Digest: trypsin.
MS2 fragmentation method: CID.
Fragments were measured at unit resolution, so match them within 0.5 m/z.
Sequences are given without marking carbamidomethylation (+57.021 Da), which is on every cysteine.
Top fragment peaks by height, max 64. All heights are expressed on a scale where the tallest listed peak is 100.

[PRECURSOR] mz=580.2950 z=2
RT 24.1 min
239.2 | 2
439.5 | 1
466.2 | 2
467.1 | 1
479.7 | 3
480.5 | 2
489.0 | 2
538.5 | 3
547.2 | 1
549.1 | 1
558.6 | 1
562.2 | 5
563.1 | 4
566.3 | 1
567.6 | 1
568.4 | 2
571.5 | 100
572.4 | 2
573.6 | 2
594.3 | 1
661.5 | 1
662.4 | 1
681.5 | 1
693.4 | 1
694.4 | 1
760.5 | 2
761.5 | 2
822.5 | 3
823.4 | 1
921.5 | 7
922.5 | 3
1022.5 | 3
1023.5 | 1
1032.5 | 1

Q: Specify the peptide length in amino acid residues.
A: Its length is 10 residues.

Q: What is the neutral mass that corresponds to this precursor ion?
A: Evaluating 2 × (m/z − 1.00728) gives 1158.575 Da.

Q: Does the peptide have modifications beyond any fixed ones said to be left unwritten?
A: No modification to report.

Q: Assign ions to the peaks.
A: b2 (239.2), b5 (566.3), p-H2O^2 (571.5), y7 (822.5), y7 iso1 (823.4), y8 (921.5), y8 iso1 (922.5), y9 (1022.5), y9 iso1 (1023.5)

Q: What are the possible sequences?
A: HTVEVQYAGR (secure)

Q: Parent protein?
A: Calponin-homology (CH) domain-containing protein (A0A8W8IQJ7), residues 1422 to 1431 (shared; other genes: 1).